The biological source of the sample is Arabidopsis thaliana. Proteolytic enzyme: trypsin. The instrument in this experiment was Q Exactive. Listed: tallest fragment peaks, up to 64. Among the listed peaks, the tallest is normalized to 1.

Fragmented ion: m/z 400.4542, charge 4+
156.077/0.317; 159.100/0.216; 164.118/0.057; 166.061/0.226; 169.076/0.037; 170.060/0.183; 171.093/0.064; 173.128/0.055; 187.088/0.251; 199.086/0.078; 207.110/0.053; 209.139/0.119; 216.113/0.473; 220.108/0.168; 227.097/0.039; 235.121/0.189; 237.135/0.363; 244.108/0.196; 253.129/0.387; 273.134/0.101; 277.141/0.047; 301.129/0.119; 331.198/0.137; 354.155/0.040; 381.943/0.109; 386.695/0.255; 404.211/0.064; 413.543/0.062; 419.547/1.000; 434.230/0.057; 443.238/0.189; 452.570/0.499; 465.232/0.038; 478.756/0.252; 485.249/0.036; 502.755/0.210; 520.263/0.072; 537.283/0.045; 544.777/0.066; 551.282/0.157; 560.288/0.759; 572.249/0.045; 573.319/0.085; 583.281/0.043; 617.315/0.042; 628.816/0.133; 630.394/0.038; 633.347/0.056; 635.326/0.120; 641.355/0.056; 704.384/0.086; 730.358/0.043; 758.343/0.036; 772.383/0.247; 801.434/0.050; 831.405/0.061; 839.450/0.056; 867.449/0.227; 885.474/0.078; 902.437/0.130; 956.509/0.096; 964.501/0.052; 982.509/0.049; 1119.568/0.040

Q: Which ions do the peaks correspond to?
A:
156.077  y1 +H
253.129  y2 +P
635.326  y5 +RPE
772.383  y6 +H
386.695  y6^2
885.474  y7 +I
443.238  y7^2
956.509  y8 +A
478.756  y8^2
1119.568  y9 +Y
560.288  y9^2
628.816  y10^2 +H
419.547  y10^3
452.570  y11^3 +V
244.108  b2 +GW
235.121  y2-H2O
617.315  y5-H2O
434.230  y7-H2O^2
551.282  y9-H2O^2
216.113  a2
209.139  internal VH-CO
237.135  internal VH
273.134  internal HY-CO
301.129  internal HY
485.249  internal HYAI
520.263  internal HRPE

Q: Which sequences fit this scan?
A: GWVHYAIHRPEPH, 99%

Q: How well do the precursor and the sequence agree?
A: Error -1.6 ppm vs. calculated m/z 400.4548.

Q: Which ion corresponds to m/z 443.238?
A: The peak at m/z 443.238 is the ion y7^2, which here means the last 7 residues (IHRPEPH), charge 2+.